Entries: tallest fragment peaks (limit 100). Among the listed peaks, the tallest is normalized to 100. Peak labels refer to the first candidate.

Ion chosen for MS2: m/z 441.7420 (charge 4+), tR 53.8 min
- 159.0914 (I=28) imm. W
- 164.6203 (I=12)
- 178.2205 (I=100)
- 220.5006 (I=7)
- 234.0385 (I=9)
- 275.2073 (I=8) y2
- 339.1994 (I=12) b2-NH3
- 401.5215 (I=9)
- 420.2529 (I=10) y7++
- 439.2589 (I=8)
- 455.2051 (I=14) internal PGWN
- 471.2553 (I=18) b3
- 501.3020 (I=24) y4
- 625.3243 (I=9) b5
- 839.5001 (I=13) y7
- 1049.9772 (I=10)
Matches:
* K[GG]LDPGWNPQIPEKK [90%]
Modified residues: a diglycine remnant of ubiquitin on K1 | Calculated mass: 1762.9366 Da | Intensity explained: 47% | Bond coverage: 5 of 13 | Taxon: Homo sapiens | Precursor neutral mass: 1762.939 Da

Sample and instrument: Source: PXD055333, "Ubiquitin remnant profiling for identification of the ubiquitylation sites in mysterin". The biological source of the sample is Homo sapiens. The sample: strain: HEK293T; material: cells; extract: K-ε-GG ubiquitin remnant peptide enrichment. Protease used: trypsin. The mass spectrometer used was Orbitrap Fusion Lumos, with HCD as the fragmentation method.